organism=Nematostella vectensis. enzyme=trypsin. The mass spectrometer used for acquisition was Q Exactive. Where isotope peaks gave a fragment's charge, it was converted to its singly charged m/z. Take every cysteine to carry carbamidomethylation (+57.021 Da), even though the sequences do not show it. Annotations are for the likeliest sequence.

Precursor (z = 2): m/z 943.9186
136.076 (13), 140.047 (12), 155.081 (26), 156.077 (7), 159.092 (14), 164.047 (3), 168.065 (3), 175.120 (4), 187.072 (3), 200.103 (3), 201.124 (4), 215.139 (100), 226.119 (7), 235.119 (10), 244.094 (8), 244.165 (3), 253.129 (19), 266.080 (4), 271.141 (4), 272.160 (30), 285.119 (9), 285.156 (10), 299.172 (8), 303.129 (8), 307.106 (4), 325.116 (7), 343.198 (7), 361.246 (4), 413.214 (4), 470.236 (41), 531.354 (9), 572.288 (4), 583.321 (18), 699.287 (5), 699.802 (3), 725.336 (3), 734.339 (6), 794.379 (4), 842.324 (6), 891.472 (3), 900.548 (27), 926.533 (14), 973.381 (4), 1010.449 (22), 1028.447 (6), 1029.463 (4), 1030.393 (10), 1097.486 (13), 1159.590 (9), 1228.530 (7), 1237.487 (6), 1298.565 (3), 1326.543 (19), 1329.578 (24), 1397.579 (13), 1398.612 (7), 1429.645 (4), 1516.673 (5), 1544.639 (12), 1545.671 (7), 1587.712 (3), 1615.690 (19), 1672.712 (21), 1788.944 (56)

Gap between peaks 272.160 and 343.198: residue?
The difference is 71.038, which corresponds to alanine (A), residue mass 71.037.

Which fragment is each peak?
159.092 [immonium W], 187.072 [b2], 200.103 [internal AGA], 215.139 [y2], 226.119 [internal GPA], 271.141 [internal AGAA], 272.160 [y3], 343.198 [y4], 699.287 [b14^2], 842.324 [b7], 973.381 [b8], 1030.393 [b9], 1237.487 [b12-18], 1326.543 [b13], 1397.579 [b14], 1544.639 [b15], 1615.690 [b16], 1672.712 [b17]

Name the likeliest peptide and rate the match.
EGAWTCHMGPAGAAFAGPV [very high, 99%]